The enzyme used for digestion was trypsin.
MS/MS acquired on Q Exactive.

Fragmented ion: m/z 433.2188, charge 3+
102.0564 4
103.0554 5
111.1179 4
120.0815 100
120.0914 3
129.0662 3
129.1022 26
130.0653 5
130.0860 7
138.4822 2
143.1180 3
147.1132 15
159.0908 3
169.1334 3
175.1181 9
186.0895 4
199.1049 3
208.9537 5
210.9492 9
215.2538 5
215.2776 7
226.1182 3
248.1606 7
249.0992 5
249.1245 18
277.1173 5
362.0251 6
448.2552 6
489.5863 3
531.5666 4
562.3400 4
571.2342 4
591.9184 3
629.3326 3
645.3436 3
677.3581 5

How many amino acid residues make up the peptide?
10 residues in total.

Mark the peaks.
102.0564: E immonium
120.0815: F immonium
129.1022: y1-H2O
130.0860: y1-NH3
147.1132: y1
159.0908: W immonium
248.1606: y2
249.1245: a2
277.1173: b2
562.3400: y4
677.3581: y5

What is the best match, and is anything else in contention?
FETDKDKWTK
Conf.: near certain

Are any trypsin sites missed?
The number of missed sites is 2: after K5 and K7.

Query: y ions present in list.
y1, y2, y4 and y5.

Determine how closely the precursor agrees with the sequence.
Compared with the calculated m/z (433.2189), the error amounts to -0.3 ppm.

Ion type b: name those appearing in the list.
b2.